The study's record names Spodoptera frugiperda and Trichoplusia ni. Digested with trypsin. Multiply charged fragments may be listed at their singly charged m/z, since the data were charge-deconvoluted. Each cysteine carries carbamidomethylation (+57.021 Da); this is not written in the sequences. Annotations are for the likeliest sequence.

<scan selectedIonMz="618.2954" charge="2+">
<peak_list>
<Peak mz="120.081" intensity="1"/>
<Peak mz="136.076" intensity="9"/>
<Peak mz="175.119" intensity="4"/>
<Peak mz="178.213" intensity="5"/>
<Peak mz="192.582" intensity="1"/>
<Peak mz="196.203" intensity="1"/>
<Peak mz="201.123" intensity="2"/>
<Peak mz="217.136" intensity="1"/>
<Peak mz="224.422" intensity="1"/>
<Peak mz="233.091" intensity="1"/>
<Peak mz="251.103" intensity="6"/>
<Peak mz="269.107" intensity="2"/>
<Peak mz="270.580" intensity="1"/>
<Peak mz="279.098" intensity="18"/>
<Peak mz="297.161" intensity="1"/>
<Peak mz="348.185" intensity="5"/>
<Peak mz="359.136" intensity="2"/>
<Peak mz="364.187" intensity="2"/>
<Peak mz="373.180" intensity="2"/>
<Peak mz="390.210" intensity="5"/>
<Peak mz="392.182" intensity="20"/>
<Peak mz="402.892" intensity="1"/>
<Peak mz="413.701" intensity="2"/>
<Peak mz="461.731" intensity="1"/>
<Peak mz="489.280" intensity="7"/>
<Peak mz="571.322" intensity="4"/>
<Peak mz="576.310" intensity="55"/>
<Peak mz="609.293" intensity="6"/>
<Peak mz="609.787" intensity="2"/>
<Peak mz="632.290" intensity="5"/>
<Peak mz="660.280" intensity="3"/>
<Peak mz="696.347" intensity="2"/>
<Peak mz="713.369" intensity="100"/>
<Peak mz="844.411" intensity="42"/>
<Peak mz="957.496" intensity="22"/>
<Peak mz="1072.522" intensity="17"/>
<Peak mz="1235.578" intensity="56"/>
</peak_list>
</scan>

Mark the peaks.
imm. Y	136.076
y1+	175.119
a2+	251.103
int(MH)	269.107
b2+	279.098
y6-H2O++	348.185
a3+	364.187
y3-NH3+	373.180
y3+	390.210
b3+	392.182
y7-H2O++	413.701
y4+	489.280
y5+	576.310
precursor-H2O++	609.293
precursor-NH3++	609.787
a5+	632.290
b5+	660.280
y6-NH3+	696.347
y6+	713.369
y7+	844.411
y8+	957.496
y9+	1072.522
precursor+	1235.578

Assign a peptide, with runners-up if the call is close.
{"YDLMHSVNTR": "99%"}